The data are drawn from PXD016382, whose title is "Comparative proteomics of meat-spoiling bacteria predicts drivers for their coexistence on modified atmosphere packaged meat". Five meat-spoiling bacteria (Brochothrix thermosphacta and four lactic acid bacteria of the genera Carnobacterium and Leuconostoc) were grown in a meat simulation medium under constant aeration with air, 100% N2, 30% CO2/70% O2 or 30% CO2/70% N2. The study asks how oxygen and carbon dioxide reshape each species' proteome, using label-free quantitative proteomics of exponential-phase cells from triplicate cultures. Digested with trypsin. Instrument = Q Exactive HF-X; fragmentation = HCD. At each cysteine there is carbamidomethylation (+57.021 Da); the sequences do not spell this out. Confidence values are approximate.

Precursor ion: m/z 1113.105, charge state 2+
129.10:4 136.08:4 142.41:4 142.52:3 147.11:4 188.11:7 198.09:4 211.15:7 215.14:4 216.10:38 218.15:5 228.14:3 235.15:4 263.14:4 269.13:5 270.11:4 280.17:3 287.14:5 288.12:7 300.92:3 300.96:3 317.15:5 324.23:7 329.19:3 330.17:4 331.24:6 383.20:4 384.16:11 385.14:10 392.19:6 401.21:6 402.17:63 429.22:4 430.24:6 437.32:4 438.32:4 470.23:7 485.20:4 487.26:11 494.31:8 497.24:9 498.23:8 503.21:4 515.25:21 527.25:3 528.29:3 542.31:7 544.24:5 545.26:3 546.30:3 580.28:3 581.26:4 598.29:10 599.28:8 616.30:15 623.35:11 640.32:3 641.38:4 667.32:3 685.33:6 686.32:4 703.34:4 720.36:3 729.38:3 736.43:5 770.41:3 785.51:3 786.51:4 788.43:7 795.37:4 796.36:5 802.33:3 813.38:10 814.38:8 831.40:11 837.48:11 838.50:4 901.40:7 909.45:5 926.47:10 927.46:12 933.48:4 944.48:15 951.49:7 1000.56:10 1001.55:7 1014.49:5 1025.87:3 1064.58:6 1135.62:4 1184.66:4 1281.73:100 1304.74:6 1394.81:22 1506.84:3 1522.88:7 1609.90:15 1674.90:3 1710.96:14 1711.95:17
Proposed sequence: NTADITSQLPALYTIEYLAK (confident, 99%)
Modifications: none
Formula: C101H161N23O33
Theoretical neutral mass: 2224.1627 Da
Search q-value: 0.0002
From protein: MurR/RpiR family transcriptional regulator (RAK27_07065, A0AAW9K598)
Position in protein: 222-241
Observed mass: 2224.195 Da
Order not fixed by the main ion series: N1-T2, A11-L12
Peak identities:
y11 1281.73
b4 402.17
b2 216.10
y12 1394.81
b5 515.25
y15 isotope 1711.95
y14 1609.90
b6 616.30
b9 944.48
y15 1710.96
b9-NH3 927.46
b8 831.40
y7 837.48
b4-H2O 384.16
y5 623.35
a5 487.26
b6-H2O 598.29
y8 1000.56
b4-NH3 385.14
b8-H2O 813.38
b9-H2O 926.47
b5-H2O 497.24
b8-NH3 814.38
y4 494.31
b6-NH3 599.28
b5-NH3 498.23
y13 1522.88
int TAD 288.12
a2 188.11
int LP 211.15
int TADI 401.21
b7-H2O 685.33
y3 331.24
int ITSQ 430.24
y2 218.15
b3 287.14
y6 736.43
b3-H2O 269.13
int TSQ 317.15
immonium Y 136.08
b2-H2O 198.09
int DIT 330.17
y1-H2O 129.10
b3-NH3 270.11
y1 147.11
b7 703.34
int IT 215.14
y10 1184.66
int SQL 329.19
int PALYT 546.30